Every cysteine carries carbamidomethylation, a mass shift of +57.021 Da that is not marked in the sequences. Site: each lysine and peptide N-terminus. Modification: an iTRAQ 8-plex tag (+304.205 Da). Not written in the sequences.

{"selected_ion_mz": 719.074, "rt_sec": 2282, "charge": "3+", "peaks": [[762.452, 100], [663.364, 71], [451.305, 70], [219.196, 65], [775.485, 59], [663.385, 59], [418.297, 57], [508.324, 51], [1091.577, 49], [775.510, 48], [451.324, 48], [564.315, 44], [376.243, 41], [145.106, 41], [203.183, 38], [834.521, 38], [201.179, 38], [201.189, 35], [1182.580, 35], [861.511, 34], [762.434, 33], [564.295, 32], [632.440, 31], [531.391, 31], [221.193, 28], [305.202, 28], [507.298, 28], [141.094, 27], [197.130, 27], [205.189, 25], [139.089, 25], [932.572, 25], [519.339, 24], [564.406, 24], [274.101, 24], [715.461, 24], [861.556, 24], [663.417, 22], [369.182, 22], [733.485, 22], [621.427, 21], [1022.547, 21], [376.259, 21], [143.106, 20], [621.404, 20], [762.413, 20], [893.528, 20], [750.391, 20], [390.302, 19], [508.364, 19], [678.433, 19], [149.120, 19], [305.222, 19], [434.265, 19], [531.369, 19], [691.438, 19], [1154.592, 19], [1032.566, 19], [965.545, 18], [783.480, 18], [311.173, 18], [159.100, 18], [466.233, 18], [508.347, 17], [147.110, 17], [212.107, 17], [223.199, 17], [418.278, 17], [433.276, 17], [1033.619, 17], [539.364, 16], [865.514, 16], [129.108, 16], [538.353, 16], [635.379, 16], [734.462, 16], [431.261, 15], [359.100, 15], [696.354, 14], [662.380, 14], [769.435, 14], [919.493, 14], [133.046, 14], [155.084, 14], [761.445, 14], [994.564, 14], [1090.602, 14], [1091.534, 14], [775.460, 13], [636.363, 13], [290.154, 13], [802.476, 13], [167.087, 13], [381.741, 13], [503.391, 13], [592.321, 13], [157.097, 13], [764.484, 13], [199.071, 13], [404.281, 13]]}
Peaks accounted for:
y1 +K	451.32
y2 +L	564.41
y3 +N	678.43
y4 +P	775.51
y10^2	762.41
b1 +L	418.30
b2 +L	531.39
b3 +T	632.44
b4 +T	733.49
b5 +C	893.53
b6 +E	1022.55
b7 +C	1182.58
b4-18	715.46
a1	390.30
a2	503.39
a5	865.51
a6	994.56
a7	1154.59
Suggested sequence: LLTTCECVVPNLK
Estimated confidence: 99%
Mods: only the fixed ones
Chemical formula: C80[13C]14H163N23[15N]2O27S2
Cleavages seen: 11 of 12
Protein: Titin (TTN, A0ABI8A553)
Species: Felis catus
Neutral mass: 2154.200 Da
Stretches of unproven order: none

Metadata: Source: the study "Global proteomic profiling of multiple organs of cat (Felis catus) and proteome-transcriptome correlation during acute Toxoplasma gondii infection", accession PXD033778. The specimen is from Felis catus. Proteins were cut into peptides with trypsin. Measured on TripleTOF 5600.